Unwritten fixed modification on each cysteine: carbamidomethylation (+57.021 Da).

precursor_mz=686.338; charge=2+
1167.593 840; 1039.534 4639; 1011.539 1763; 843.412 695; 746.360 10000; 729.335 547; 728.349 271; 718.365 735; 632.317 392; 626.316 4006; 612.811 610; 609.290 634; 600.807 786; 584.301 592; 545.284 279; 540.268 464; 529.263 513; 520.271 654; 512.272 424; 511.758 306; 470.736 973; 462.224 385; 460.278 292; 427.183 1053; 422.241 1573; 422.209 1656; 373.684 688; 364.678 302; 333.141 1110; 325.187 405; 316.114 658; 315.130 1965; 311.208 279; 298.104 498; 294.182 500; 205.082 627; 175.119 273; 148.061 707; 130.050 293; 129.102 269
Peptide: RPQYSNPPVQGE [99%]
Modified residues: none
Elemental formula: C59H90N18O20
Theoretical neutral mass: 1370.6579 Da
Precursor neutral mass: 1370.661 Da
What each peak is: 130.050 -> y1-H2O, 148.061 -> y1, 205.082 -> y2, 294.182 -> internal PPV, 315.130 -> y3-H2O, 316.114 -> y3-NH3, 325.187 -> internal PVQ, 333.141 -> y3, 364.678 -> b6-H2O²⁺, 373.684 -> b6²⁺, 422.209 -> b7²⁺, 422.241 -> internal PPVQ, 462.224 -> b8-NH3²⁺, 470.736 -> b8²⁺, 511.758 -> b9-NH3²⁺, 520.271 -> b9²⁺, 529.263 -> y5, 545.284 -> b4, 584.301 -> b10²⁺, 609.290 -> y6-NH3, 612.811 -> b11²⁺, 626.316 -> y6, 632.317 -> b5, 718.365 -> a6, 728.349 -> b6-H2O, 729.335 -> b6-NH3, 746.360 -> b6, 843.412 -> b7, 1011.539 -> a9, 1039.534 -> b9, 1167.593 -> b10

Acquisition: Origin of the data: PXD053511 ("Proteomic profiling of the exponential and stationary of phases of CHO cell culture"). Source species: Cricetulus griseus. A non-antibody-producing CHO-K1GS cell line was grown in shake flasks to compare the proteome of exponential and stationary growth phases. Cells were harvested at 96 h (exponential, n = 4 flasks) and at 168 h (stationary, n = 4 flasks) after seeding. Conditions of this sample: strain: CHO-K1GS (non-antibody producing); material: cell pellet; medium: CD FortiCHO with 4 mM L-glutamine; treatment: cycloheximide before harvest; dose: 100 µg/ml for 5 min; time: 96 h (exponential phase). Proteins were digested with trypsin. Precursors were fragmented using HCD; instrument: Orbitrap Eclipse.